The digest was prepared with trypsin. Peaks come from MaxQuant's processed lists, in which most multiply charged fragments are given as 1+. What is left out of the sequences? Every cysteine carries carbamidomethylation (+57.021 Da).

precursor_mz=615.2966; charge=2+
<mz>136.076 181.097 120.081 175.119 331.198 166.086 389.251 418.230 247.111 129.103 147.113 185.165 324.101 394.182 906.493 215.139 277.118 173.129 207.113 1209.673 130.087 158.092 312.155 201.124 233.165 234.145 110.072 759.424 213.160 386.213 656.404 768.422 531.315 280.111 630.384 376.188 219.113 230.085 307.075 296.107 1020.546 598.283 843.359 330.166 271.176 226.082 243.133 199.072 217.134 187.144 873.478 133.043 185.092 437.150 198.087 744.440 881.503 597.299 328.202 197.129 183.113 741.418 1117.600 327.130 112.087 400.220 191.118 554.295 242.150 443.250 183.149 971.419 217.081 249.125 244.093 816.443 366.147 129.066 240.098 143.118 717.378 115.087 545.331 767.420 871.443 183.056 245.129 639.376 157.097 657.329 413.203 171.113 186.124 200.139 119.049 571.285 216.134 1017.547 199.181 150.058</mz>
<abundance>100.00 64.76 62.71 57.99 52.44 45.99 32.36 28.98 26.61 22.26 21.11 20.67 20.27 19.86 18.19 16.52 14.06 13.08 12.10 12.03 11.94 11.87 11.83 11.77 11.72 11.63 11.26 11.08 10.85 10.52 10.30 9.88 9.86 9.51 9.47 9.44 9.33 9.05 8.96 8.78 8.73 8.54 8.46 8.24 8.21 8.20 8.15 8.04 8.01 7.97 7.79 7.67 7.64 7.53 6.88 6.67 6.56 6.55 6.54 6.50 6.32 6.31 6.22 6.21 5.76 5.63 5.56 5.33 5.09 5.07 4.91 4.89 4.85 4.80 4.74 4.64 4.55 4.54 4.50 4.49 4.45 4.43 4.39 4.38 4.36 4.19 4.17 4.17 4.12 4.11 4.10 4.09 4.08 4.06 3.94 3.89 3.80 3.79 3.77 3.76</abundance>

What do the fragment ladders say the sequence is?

Taking the precursor at m/z 615.2966 with its charge of 2+, we get a neutral mass of 1228.579 Da.

y series | from C-terminus | start H2O + H+ (19.018):
y1 147.113: +128.095 = K
y2 234.145: +87.032 = S
y3 331.198: +97.053 = P
y4 418.230: +87.032 = S
y5 531.315: +113.085 = L/I
y6 630.384: +99.069 = V
y7 759.424: +129.040 = E
y8 906.493: +147.069 = F
MH+ exceeds the last y ion by 323.09, corresponding to possibly C(+57.02) + Y

Combined: <gap 323.09>FEVLSPSK. These steps give only the mass of each gap. Each L may be isoleucine.

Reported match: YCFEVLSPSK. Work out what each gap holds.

323.09 = YC(+57.02) (calculated 323.094)
The peptide's calculated mass is 1228.580 Da.

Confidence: high
Labelled peaks:
120.081	imm(F)
129.103	y1-H2O
130.087	y1-NH3
133.043	imm(C(cam))
136.076	imm(Y)
147.113	y1
216.134	y2-H2O
234.145	y2
296.107	a2
324.101	b2
331.198	y3
376.188	int. FEV
400.220	y4-H2O
418.230	y4
437.150	int. CFE
531.315	y5
630.384	y6
741.418	y7-H2O
759.424	y7
906.493	y8